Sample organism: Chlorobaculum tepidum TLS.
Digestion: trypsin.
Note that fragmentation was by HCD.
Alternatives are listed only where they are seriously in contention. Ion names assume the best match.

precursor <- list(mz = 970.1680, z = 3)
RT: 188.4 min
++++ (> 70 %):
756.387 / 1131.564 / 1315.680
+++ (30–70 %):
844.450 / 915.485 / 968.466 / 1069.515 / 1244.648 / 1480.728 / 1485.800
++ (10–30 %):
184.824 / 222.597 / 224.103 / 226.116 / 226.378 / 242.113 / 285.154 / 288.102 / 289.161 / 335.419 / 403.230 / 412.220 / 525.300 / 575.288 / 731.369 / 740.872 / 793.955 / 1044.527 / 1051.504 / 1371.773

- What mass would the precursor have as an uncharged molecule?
  First m/z − 1.00728, then × 3: 2907.482 Da.

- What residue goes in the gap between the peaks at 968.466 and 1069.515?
  Observed 101.049, residue mass 101.048, matched to threonine (T).

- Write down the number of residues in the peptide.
  Residues: 27.

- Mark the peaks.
  403.230 y3 +VER; 731.369 y6 +EQA; 844.450 y7 +I; 915.485 y8 +A; 1044.527 y9 +E; 1131.564 y10 +S; 1244.648 y11 +I; 1315.680 y12 +A; 1485.800 y14 +GI; 756.387 b6; 968.466 b8 +PD; 1069.515 b9 +T; 1480.728 b14; 740.872 b14(2+); 1051.504 b9-H2O; 224.103 int(PGS-H2O); 242.113 int(PGS); 412.220 int(PGSLG); 525.300 int(PGSLGI)

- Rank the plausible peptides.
  RILEEDPDTPGSLGIAISEAIEQAVER [almost certain, 99%]

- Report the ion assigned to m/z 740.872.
  m/z 740.872 corresponds to b14(2+), i.e. the first 14 residues (RILEEDPDTPGSLG), charge 2+.

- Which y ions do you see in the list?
  y3, y6, y7, y8, y9, y10, y11, y12 and y14.

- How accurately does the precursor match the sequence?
  That is an error of -0.1 ppm, since the calculated m/z is 970.1681.

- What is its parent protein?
  Tryptophan synthase beta chain (trpB-2, Q8KFX8), residues 195 to 221.